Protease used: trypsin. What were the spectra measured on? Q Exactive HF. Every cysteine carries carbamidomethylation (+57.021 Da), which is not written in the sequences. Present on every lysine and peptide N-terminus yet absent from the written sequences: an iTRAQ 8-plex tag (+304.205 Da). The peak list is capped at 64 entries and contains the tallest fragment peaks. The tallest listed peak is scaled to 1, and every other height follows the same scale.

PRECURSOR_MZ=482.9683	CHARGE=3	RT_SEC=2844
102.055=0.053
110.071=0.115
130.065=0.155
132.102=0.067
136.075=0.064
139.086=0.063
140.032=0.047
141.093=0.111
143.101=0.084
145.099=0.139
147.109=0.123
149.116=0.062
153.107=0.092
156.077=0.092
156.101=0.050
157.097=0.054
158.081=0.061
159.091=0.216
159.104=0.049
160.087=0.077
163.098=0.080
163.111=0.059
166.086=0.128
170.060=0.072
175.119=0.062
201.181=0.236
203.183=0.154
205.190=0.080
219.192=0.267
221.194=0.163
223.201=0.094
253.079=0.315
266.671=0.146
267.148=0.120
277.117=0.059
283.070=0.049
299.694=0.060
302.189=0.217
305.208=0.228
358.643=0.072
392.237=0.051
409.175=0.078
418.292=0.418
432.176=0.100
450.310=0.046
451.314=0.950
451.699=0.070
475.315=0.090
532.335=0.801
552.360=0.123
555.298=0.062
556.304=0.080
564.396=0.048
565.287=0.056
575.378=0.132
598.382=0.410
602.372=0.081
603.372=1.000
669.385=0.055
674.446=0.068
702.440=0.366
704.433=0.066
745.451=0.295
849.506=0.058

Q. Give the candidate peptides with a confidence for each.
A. INAVFFK
Probability: 0.99

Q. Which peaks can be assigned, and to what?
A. 451.314 y1+, 598.382 y2+, 299.694 y2++, 745.451 y3+, 418.292 b1+, 532.335 b2+, 603.372 b3+, 702.440 b4+, 849.506 b5+, 575.378 a3+, 674.446 a4+, 305.208 intact tag

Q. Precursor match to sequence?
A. We calculate m/z 482.9691, so the error is -1.7 ppm.

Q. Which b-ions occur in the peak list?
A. b1, b2, b3, b4 and b5.